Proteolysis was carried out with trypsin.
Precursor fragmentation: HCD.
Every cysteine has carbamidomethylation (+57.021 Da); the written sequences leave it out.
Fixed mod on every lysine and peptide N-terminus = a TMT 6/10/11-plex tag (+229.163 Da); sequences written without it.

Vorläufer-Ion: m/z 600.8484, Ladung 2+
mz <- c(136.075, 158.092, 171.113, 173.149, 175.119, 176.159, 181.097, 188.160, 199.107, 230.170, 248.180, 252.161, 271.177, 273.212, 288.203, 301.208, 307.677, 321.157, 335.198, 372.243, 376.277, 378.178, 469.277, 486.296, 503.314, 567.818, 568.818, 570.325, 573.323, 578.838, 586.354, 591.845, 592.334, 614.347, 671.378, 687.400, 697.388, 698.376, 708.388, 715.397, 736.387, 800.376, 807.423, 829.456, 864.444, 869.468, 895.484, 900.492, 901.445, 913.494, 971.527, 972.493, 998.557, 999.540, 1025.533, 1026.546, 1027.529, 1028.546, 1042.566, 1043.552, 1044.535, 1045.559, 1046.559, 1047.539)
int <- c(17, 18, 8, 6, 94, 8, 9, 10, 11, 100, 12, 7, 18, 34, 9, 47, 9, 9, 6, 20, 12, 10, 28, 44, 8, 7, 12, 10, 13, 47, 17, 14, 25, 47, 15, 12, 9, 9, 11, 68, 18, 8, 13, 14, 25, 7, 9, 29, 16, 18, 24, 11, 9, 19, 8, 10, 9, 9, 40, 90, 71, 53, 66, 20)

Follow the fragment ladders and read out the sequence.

Precursor record: m/z 600.8484 | charge 2+ | neutral mass 1199.682 Da.

y ladder from the C-terminus, baseline water + proton = 19.018:
y1 175.119: +156.101 = R
y2 288.203: +113.084 = L/I
y(n) 829.456: +541.253 = a gap of unknown composition
y(n) 900.492: +71.036 = A
Last y ion to whole peptide (MH+): 300.20 = A with the terminal +229.16

b series, N-terminal end first, starting from the mass of a proton (1.007):
b1 301.208: +300.201 = A with the terminal +229.16
b2 372.243: +71.035 = A
b3 486.296: +114.053 = N
b4 614.347: +128.051 = Q
b5 715.397: +101.050 = T
b7 913.494: +198.097 = tentatively P + T, order unknown
From: last b ion; to: whole peptide (MH+ - H2O); difference: 269.18 = tentatively L/I + R, order unknown

Putting the steps together: AANQT[198.097 Da]LR. This is not a full sequence. Read L as L or I.

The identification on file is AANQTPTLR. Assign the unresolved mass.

Gap 198.097 -> PT (198.100)
Peptide mass: 1199.683 Da (calculated).

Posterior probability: 0.99
Ions assigned: 175.119 [y1+], 288.203 [y2+], 829.456 [y7+], 900.492 [y8+], 301.208 [b1+], 372.243 [b2+], 486.296 [b3+], 614.347 [b4+], 715.397 [b5+], 913.494 [b7+], 158.092 [y1-NH3+], 271.177 [y2-NH3+], 469.277 [y4-NH3+], 570.325 [y5-NH3+], 697.388 [b5-H2O+], 698.376 [b5-NH3+], 895.484 [b7-H2O+], 273.212 [a1+], 586.354 [a4+], 687.400 [a5+], 591.845 [parent-H2O++], 592.334 [parent-NH3++], 230.170 [tag ion]